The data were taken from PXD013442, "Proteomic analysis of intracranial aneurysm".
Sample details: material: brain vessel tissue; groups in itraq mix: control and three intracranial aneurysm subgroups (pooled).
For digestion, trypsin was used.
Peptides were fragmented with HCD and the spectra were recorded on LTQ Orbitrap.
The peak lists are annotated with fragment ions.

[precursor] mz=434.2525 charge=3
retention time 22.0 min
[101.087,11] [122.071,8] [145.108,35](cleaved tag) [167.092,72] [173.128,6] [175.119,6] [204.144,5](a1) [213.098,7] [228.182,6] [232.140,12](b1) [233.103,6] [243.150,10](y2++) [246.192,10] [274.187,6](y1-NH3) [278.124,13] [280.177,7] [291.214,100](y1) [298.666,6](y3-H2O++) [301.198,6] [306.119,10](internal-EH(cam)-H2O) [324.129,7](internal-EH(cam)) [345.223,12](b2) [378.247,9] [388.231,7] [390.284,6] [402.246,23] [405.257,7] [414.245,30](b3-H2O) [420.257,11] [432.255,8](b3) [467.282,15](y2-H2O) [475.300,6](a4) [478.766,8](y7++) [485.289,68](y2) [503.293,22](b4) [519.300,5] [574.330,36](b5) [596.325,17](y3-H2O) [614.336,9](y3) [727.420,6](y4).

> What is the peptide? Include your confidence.
(itraq4)-SISAALEH(cam)K(itraq4) (fairly confident, 90%)

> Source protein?
Apolipoprotein B-100 (APOB, P04114), residues 1959 to 1967.

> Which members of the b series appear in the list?
b1, b2, b3, b4 and b5.

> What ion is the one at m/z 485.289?
m/z 485.289 is due to y2, that is, the last 2 residues (HK), charge 1+.